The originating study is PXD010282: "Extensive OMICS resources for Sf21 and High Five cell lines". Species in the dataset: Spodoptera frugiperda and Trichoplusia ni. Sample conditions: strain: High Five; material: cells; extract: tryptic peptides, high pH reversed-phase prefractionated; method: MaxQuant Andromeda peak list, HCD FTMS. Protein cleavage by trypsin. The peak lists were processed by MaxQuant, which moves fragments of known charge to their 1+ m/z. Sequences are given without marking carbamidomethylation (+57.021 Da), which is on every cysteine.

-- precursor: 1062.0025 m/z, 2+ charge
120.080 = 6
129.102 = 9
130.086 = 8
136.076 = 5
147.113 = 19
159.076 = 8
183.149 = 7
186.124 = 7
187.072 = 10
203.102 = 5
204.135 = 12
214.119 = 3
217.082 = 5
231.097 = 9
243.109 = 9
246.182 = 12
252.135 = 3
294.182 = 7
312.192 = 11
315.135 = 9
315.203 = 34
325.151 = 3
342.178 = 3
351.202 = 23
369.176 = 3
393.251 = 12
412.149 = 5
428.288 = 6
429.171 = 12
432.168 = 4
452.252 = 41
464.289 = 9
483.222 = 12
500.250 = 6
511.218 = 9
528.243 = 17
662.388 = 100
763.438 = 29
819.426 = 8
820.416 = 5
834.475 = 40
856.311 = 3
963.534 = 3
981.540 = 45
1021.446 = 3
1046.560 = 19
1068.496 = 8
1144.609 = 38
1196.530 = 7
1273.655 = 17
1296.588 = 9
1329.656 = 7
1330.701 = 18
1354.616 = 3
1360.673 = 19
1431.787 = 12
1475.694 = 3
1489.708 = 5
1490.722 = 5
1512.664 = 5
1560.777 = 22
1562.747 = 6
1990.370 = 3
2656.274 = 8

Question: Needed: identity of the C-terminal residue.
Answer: Lysine (K)

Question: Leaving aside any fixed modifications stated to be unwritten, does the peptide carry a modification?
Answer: No, none to report.

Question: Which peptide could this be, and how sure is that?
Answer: TESNMETGNINIDEFLPAK
Confidence: confident, 99%

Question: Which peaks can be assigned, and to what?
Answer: [(147.113, "y1"), (315.203, "y3"), (428.288, "y4"), (819.426, "y7"), (1046.560, "y9"), (1330.701, "y12"), (231.097, "b2"), (129.102, "y1-H2O"), (130.086, "y1-NH3"), (203.102, "a2"), (342.178, "internal NIN"), (120.080, "F immonium")]

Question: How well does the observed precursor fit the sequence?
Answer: The calculated value is m/z 1062.0017, and the resulting error is +0.8 ppm.

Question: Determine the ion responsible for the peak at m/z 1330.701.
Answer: m/z 1330.701 is assigned as y12, that is, the last 12 residues (GNINIDEFLPAK), charge 1+.

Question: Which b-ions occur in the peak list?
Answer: b2.

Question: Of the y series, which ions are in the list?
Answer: y1, y3, y4, y7, y9 and y12.